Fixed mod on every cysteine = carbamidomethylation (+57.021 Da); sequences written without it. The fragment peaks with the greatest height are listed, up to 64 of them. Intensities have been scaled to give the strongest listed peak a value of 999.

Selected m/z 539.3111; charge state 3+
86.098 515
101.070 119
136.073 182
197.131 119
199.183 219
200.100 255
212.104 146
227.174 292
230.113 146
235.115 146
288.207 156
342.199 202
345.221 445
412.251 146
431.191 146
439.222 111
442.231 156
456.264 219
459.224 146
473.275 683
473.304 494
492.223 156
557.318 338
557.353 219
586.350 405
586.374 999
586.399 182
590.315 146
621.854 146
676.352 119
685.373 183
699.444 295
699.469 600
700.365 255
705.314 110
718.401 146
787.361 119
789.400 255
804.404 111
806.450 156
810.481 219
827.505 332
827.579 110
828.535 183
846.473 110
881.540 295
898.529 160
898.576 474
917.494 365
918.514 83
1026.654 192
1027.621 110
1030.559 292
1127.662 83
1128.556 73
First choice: LLDFTQAQILQGLR - 99%
Modifications: none | Formula: C73H122N20O21 | Calculated mass: 1614.9093 Da | Mass error: +1.3 ppm | Explained intensity: 49% | Bond coverage: 11 of 13 | Protein match: NBAS subunit of NRZ tethering complex (NBAS, A2RRP1) | Protein positions: 1639-1652 | Organism: Homo sapiens | Precursor neutral mass: 1614.911 Da | Order not fixed by the main ion series: L13-R14
Identified fragments: 86.10 [imm. L/I], 101.07 [imm. Q], 199.18 [a2], 200.10 [internal QA], 227.17 [b2], 230.11 [internal TQ], 288.21 [y2], 342.20 [b3], 345.22 [y3], 412.25 [internal ILQG], 456.26 [y4-17], 473.28 [y4], 586.37 [y5], 590.32 [b5], 699.44 [y6], 700.37 [b6-18], 789.40 [b7], 810.48 [y7-17], 827.51 [y7], 898.53 [y8], 1030.56 [b9], 1127.66 [y10]

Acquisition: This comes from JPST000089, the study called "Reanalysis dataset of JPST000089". Biological source: Homo sapiens. Sample details: strain: TIG-120; material: dermal fibroblast cells. The sample was digested using trypsin. Note that the instrument was TripleTOF 5600.